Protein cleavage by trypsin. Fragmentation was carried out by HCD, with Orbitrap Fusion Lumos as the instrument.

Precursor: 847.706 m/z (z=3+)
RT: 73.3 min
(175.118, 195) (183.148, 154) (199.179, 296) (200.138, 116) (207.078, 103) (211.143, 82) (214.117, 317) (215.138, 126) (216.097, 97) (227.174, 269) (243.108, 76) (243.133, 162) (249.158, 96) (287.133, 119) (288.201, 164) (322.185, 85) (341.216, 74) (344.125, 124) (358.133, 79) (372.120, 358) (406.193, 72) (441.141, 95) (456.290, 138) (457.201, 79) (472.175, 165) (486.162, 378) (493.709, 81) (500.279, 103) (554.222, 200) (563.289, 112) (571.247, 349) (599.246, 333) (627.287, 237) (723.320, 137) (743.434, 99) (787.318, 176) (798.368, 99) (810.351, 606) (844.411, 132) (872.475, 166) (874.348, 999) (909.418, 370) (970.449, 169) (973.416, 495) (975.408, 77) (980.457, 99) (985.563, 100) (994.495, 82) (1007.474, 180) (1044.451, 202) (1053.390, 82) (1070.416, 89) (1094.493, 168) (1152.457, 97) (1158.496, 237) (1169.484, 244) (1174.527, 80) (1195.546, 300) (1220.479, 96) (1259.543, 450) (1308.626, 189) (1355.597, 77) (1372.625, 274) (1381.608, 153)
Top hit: C(+39.99)EVNINDQNVITNAVSC(+57.02)GTM(+15.99)FR (70%) or none of these (30%)
Measured neutral mass: 2540.096 Da
Assigned peaks:
m/z 874.348: y_7
m/z 810.351: y_7-CH4SO
m/z 973.416: y_8
m/z 1259.543: y_11
m/z 486.162: b_4
m/z 909.418: y_8-CH4SO
m/z 372.120: b_3
m/z 571.247: a_5
m/z 599.246: b_5
m/z 214.117: int(VN)
m/z 1195.546: y_11-CH4SO
m/z 1372.625: y_12
m/z 1169.484: b_10
m/z 627.287: y_5
m/z 1158.496: y_10
m/z 1044.451: y_9
m/z 175.118: y_1
m/z 1308.626: y_12-CH4SO
m/z 787.318: y_6
m/z 1094.493: y_10-CH4SO
m/z 472.175: int(NDQN)
m/z 723.320: y_6-CH4SO
m/z 215.138: int(IT)
m/z 344.125: a_3
m/z 287.133: int(TNA)
m/z 563.289: y_5-CH4SO
m/z 980.457: y_9-CH4SO
m/z 216.097: int(TN)
m/z 1152.457: b_10-NH3
m/z 1070.416: b_9
m/z 322.185: y_2
m/z 1053.390: b_9-NH3
m/z 358.133: int(NDQ)
m/z 457.201: int(NIND)
m/z 1355.597: y_12-NH3
m/z 243.108: int(QN)